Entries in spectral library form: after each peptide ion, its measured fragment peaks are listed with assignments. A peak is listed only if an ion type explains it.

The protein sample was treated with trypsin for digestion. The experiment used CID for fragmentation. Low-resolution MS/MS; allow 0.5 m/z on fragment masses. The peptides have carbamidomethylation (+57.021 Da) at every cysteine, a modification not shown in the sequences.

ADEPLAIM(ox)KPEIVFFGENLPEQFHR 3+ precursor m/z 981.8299
813.53 100 y6
814.47 55 y6 M+1
867.16 21 y14 2+
926.58 19 y7
927.71 11 y7 M+1
1009.66 10 b18 2+
1040.71 19 y8
1041.64 15 y8 M+1
1044.33 11 y17 2+
1066.37 48 b19 2+
1117.87 32 y18 2+
1169.65 12 y9
1174.41 35 y19 2+
1209.87 28 y20 2+
1226.64 23 y10
1227.64 19 y10 M+1
1315.03 15 y22 2+
1316.92 16 b23 2+
1373.90 27 y11
1374.83 17 y11 M+1
1423.84 16 b13
Conf.: almost certain, 99%